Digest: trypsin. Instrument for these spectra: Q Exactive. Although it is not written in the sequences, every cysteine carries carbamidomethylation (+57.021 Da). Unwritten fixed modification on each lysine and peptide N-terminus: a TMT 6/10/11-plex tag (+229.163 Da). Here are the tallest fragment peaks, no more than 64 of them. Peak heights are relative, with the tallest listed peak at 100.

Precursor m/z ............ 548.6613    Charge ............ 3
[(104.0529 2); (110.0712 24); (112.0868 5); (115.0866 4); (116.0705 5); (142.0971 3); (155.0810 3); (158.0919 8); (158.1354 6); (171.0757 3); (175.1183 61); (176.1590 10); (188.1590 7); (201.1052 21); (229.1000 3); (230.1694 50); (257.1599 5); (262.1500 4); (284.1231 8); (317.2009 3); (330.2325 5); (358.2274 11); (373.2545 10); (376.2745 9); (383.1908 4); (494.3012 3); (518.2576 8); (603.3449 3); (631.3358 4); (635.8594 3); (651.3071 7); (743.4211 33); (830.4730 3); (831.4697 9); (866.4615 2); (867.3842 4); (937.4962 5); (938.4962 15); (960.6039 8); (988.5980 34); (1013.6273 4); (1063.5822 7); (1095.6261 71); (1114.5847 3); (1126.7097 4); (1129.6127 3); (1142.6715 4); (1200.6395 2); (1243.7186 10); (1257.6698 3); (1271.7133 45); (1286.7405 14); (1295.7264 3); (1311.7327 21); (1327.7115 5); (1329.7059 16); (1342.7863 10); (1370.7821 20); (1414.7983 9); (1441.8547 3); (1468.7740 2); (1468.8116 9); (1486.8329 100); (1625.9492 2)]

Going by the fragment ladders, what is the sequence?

Precursor neutral mass is 1642.962 Da (m/z 548.6613, charge state 3+).

y ions, from the C-terminus, starting at water plus a proton (19.018):
y1 175.1183: +156.1005 = R
y3 373.2545: +198.1362 = a mass that would fit V + V
y? 1013.6273: +640.3728 = a gap that this step does not resolve
y? 1126.7097: +113.0824 = L/I
y? 1286.7405: +160.0308 = C(+57.02)
What is left from the last y ion to MH+: 357.23 = Q with the terminal +229.16

Here is the b series, read from the N-terminus and starting from a proton (1.007):
b1 358.2274: +357.2201 = Q with the terminal +229.16
b2 518.2576: +160.0302 = C(+57.02)
b3 631.3358: +113.0782 = L/I
b4 988.5980: +357.2622 = K(+229.16)
b6 1142.6715: +154.0735 = possibly G + P
b7 1271.7133: +129.0418 = E
b8 1370.7821: +99.0688 = V
Remainder from the last b ion to MH+ minus water: 255.18 = possibly R + V

b 1370.7821 plus y 175.1183 differs from the neutral mass plus two protons by 99.08 = V

That gives QCLK[154.0735]EVVR; these steps do not settle the rest. Leu and Ile weigh the same, so both are written L.

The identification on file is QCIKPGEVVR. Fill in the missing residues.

PG accounts for the 154.0735 gap (calc. 154.074).
Whole peptide: calculated 1642.959 Da, measured 1642.962.

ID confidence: near certain, 99%
Fragment ions: 112.0868 = Imm-R-NH3; 158.0919 = y1-NH3; 175.1183 = y1; 230.1694 = tag ion; 257.1599 = y2-NH3; 284.1231 = internal-PGE; 330.2325 = a1; 358.2274 = b1; 373.2545 = y3; 383.1908 = internal-PGEV; 518.2576 = b2; 603.3449 = a3; 631.3358 = b3; 960.6039 = a4; 988.5980 = b4; 1013.6273 = y7; 1126.7097 = y8; 1142.6715 = b6; 1243.7186 = a7; 1271.7133 = b7; 1286.7405 = y9; 1342.7863 = a8; 1370.7821 = b8